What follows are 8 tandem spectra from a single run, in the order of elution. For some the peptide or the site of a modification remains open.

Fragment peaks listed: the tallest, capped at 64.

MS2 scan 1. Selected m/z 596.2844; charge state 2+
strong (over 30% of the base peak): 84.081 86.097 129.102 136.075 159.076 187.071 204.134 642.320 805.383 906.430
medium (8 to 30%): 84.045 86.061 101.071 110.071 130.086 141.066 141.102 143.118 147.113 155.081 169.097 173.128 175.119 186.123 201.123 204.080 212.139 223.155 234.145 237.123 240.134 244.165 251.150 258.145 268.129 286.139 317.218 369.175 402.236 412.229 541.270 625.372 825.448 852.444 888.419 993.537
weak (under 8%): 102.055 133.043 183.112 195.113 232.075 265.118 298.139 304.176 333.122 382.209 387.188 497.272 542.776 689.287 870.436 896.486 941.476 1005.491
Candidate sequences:
1) DAVTYTEH[Carbamidomethyl]AK - leaning, 70%
Precursor neutral mass: 1190.554 Da
Ions assigned: 84.045 immonium E-18; 84.081 immonium K-17; 102.055 immonium E; 110.071 immonium H; 129.102 y1-18; 130.086 y1-17; 136.075 immonium Y; 147.113 y1; 159.076 a2; 187.071 b2; 201.123 y2-17; 237.123 internal-TY-28; 258.145 a3; 265.118 internal-TY; 268.129 b3-18; 286.139 b3; 369.175 b4-18; 387.188 b4; 412.229 y3; 541.270 y4; 642.320 y5; 805.383 y6; 888.419 y7-18; 906.430 y7; 1005.491 y8

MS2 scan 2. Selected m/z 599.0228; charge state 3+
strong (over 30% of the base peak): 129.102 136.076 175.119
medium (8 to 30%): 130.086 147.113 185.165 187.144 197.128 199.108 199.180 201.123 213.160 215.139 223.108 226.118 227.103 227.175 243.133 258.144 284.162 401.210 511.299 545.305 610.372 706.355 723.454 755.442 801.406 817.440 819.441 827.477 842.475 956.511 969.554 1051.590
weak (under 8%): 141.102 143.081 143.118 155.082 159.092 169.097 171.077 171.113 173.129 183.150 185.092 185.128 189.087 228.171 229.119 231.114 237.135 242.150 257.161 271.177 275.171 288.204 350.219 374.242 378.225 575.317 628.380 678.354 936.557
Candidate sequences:
1) VKSTITLDGGVLVHVQK as its M+1 isotope - confident, 99%
Modified residues: none; Precursor neutral mass: 1794.047 Da (M+1 peak)
Ions assigned: 129.102 y1-18; 130.086 y1-17; 147.113 y1; 228.171 b2; 257.161 y2-18; 258.144 y2-17; 275.171 y2; 374.242 y3; 511.299 y4; 610.372 y5; 723.454 y6; 936.557 y9; 1051.590 y10

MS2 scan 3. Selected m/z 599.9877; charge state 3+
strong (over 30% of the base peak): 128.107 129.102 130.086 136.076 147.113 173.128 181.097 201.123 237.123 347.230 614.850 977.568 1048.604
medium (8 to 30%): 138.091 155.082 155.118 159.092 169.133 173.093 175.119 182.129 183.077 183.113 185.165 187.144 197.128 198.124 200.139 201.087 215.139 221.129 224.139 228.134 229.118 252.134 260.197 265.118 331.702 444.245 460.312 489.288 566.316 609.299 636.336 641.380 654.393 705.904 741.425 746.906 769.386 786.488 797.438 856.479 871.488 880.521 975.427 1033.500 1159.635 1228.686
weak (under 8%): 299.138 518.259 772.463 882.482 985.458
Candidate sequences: no confident match
Precursor neutral mass: 1796.941 Da

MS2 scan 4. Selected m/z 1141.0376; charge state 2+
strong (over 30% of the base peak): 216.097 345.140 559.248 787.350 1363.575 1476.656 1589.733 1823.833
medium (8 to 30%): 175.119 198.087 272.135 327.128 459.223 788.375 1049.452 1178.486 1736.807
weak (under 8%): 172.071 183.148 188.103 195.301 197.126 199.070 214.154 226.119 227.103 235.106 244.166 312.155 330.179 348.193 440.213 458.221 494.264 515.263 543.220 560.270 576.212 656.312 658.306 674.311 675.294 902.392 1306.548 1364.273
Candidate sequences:
1) NTEISFILGQEFDEVTADD[Dehydrated]R - fairly confident, 85%
Modified residues: dehydration on D19; Precursor neutral mass: 2280.061 Da
Ions assigned: 175.119 y1; 188.103 a2; 198.087 b2-18; 199.070 b2-17; 216.097 b2; 235.106 internal-SF; 272.135 y2; 327.128 b3-18; 330.179 internal-ISF-18; 345.140 b3; 348.193 internal-ISF; 440.213 b4-18; 458.221 b4; 559.248 y5; 658.306 y6; 674.311 b6-18; 675.294 b6-17; 787.350 y7; 788.375 b7-17; 902.392 y8; 1049.452 y9; 1178.486 y10; 1306.548 y11; 1363.575 y12; 1476.656 y13; 1589.733 y14; 1736.807 y15; 1823.833 b16

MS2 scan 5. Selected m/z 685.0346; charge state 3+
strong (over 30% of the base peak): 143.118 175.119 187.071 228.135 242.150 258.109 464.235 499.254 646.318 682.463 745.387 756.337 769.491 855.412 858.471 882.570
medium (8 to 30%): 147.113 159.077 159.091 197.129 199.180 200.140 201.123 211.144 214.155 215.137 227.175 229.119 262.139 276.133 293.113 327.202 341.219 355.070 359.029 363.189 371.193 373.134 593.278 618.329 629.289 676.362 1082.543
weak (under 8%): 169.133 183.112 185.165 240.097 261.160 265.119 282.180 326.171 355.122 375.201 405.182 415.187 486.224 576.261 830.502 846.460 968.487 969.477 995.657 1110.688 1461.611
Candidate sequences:
1) [Carbamidomethyl]-LAEQFVLLNLVYETTDK - leaning, 75%
Precursor neutral mass: 2052.082 Da
Ions assigned: 143.118 a1; 147.113 y1; 199.180 internal-LL-28; 200.140 internal-LN-28; 214.155 a2; 227.175 internal-LL; 228.135 internal-LN; 240.097 internal-EQ-18; 242.150 b2; 258.109 internal-EQ; 262.139 y2; 265.119 internal-YE-28; 276.133 internal-QF; 293.113 internal-YE; 327.202 internal-NLV; 341.219 internal-LLN; 363.189 y3; 371.193 b3; 375.201 internal-QFV; 464.235 y4; 499.254 b4; 593.278 y5; 629.289 b5-17; 646.318 b5; 745.387 b6; 756.337 y6; 855.412 y7; 858.471 b7; 968.487 y8; 1082.543 y9

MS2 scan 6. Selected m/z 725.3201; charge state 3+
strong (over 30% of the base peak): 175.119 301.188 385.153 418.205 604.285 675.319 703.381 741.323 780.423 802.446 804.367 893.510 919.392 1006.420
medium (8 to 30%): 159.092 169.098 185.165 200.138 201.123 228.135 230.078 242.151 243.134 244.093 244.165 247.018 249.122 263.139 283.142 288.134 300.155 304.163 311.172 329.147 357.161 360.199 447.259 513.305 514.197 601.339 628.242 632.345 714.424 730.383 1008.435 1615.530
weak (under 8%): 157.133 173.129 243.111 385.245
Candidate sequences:
1) C[Pyro-carbamidomethyl]GALENLVNDVSDEAWNER - leaning, 70%
Precursor neutral mass: 2172.938 Da
Ions assigned: 159.092 immonium W; 175.119 y1; 200.138 internal-NL-28; 228.135 internal-NL; 230.078 internal-ND; 242.151 internal-GAL; 243.134 internal-LE; 244.093 internal-EN; 304.163 y2; 329.147 internal-VND; 357.161 a4; 385.153 b4; 418.205 y3; 514.197 b5; 604.285 y4; 628.242 b6; 675.319 y5; 741.323 b7; 804.367 y6; 919.392 y7; 1006.420 y8

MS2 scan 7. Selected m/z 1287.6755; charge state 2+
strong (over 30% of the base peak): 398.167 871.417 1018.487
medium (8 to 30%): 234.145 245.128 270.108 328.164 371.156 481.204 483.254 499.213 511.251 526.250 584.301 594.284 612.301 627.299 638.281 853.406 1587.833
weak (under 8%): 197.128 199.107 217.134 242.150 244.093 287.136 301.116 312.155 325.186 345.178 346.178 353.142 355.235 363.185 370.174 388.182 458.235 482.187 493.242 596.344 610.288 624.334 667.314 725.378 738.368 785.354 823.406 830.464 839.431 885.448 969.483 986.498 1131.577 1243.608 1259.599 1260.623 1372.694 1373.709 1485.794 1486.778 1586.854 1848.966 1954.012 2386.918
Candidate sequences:
1) TPGDQILNFTILQ[Deamidated]IFPFTYESK as its M+1 isotope - leaning, 75%
2) TPGDQILNFTILQIFPFTYESK as its M+2 isotope - doubtful, 10%
Precursor neutral mass: 2573.336 Da (M+1 peak)
Ions assigned for the first candidate: 199.107 b2; 217.134 internal-FP-28; 234.145 y2; 242.150 internal-QI; 244.093 internal-DQ; 245.128 internal-FP; 270.108 internal-PGD; 301.116 internal-GDQ; 328.164 internal-PFT-18; 345.178 y3-18; 346.178 internal-PFT; 353.142 b4-18; 355.235 internal-QIL; 363.185 y3; 371.156 b4; 398.167 internal-PGDQ; 481.204 b5-18; 482.187 b5-17; 493.242 internal-FPFT; 499.213 b5; 511.251 internal-PGDQI; 526.250 y4; 584.301 a6; 594.284 b6-18; 612.301 b6; 624.334 internal-PGDQIL; 627.299 y5; 638.281 internal-PFTYE; 725.378 b7; 839.431 b8; 853.406 y7-18; 871.417 y7; 969.483 b9-17; 986.498 b9; 1018.487 y8; 1131.577 y9; 1243.608 y10-17; 1260.623 y10; 1373.709 y11; 1486.778 y12; 1587.833 y13; 1848.966 y15

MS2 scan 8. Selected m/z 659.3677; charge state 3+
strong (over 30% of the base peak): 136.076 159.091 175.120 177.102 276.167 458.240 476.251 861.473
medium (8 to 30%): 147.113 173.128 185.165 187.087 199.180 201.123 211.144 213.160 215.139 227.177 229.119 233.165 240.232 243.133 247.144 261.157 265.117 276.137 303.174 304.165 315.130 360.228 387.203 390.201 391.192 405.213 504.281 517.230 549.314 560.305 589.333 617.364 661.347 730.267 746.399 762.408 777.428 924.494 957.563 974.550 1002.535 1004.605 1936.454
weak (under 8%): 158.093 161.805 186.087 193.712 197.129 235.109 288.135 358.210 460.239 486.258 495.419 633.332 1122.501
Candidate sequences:
1) [Carbamidomethyl]-FVTAIWNLLVTTGQEVK - leaning, 75%
Precursor neutral mass: 1975.081 Da
Ions assigned: 147.113 y1; 158.093 internal-GQ-28; 159.091 immonium W; 173.128 internal-VT-28; 177.102 a1; 185.165 internal-LV-28; 186.087 internal-GQ; 199.180 internal-LL-28; 201.123 internal-VT; 213.160 internal-LV; 227.177 internal-LL; 229.119 internal-EV; 276.167 a2; 304.165 b2; 315.130 internal-GQE; 387.203 b3-18; 405.213 b3; 458.240 b4-18; 476.251 b4; 486.258 y4-17; 560.305 y5; 589.333 b5; 661.347 y6; 762.408 y7; 777.428 y14-18(2+); 861.473 y8; 974.550 y9; 1002.535 b8

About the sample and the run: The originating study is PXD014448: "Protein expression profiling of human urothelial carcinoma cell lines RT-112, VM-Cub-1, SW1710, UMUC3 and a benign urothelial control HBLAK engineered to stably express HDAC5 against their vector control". This sample is of Homo sapiens origin. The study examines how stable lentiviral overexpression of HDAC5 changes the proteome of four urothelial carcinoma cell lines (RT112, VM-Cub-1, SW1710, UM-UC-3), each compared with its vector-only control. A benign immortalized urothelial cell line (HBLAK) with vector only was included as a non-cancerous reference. Sample conditions: strain: RT-112; material: cultured cells; genotype: HDAC5 overexpression (lentiviral); health: urothelial carcinoma; medium: DMEM GlutaMAX with 10% fetal calf serum. Protease used: trypsin. Data were collected with HCD fragmentation on Q Exactive.